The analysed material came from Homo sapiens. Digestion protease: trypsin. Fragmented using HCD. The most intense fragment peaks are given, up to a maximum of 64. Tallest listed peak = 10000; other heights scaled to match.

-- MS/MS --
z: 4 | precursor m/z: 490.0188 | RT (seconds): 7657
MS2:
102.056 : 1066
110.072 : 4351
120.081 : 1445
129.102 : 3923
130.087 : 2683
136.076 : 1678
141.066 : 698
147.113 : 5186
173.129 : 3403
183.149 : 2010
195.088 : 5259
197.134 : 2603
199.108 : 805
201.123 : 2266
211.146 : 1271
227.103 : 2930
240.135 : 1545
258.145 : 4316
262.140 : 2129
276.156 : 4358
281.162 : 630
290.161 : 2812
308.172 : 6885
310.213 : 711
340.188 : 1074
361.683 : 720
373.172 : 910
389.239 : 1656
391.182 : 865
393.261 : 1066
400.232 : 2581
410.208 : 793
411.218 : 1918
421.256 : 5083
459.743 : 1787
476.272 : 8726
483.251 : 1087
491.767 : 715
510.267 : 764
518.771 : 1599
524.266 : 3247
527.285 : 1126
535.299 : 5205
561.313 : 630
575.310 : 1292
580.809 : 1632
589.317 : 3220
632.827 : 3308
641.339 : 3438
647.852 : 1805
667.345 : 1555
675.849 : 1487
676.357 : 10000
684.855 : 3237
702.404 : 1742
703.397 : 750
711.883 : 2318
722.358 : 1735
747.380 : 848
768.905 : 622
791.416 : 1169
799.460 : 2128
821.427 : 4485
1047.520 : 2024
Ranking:
1. HGLINAGYRAIDSLSIEK	very strong, 99%
Formula: C86H141N25O27 | Matched intensity: 60% | Backbone bonds with an ion: 14 of 17 | Protein match: Sarcosine dehydrogenase, mitochondrial (SARDH, Q9UL12) | Protein positions: 758-775 | Taxon: Homo sapiens | Stretches of unproven order: H1-G2, A6-G7, Y8-R9
Identified fragments: imm. E 102.056, imm. H 110.072, y1-H2O 129.102, y1-NH3 130.087, imm. Y 136.076, y1 147.113, int. SL-CO 173.129, b2 195.088, int. SL 201.123, y2-H2O 258.145, y2 276.156, b3-H2O 290.161, b3 308.172, y3 389.239, a4 393.261, b4 421.256, y4 476.272, b9-NH3 2+ 483.251, b9 2+ 491.767, b10-NH3 2+ 518.771, b10 2+ 527.285, b5 535.299, b11-NH3 2+ 575.310, b12-NH3 2+ 632.827, b12 2+ 641.339, y11 2+ 647.852, b13-H2O 2+ 675.849, b13 2+ 684.855, y13 2+ 711.883, y14 2+ 768.905, y7 791.416